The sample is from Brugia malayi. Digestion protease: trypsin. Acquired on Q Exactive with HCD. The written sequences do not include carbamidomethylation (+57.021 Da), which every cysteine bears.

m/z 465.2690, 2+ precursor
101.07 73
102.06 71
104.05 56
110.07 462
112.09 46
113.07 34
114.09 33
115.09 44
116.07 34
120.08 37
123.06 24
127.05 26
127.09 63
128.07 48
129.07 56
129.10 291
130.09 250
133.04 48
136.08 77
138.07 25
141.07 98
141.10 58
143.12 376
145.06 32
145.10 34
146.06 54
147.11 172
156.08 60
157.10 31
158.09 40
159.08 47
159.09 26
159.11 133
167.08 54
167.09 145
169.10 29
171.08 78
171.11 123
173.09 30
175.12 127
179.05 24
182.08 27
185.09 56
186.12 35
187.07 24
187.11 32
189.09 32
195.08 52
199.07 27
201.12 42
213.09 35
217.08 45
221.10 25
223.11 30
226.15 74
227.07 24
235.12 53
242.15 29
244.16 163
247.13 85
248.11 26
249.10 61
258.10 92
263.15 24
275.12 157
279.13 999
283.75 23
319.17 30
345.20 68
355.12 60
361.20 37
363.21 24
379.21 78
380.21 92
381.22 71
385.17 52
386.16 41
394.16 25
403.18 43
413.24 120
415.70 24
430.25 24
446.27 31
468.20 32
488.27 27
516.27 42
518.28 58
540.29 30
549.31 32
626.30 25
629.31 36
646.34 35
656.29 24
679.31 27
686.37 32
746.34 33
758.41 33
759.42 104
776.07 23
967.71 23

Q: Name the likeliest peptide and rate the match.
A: AVLQHHPK [very high, 99%]

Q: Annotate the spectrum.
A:
y(1)	147.11
y(2)	244.16
y(3)	381.22
y(4)	518.28
y(5)	646.34
y(6)	759.42
y(6) 2+	380.21
b(2)	171.11
b(5)	549.31
b(6)	686.37
y(1)-H2O	129.10
y(1)-NH3	130.09
y(2)-H2O	226.15
y(3)-H2O	363.21
y(5)-NH3	629.31
a(2)	143.12
int LQH	379.21
int QHH	403.18
int LQHH	516.27
imm(Q)	101.07
imm(H)	110.07

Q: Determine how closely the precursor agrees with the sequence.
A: Calculated m/z 465.2694 implies an error of -0.9 ppm.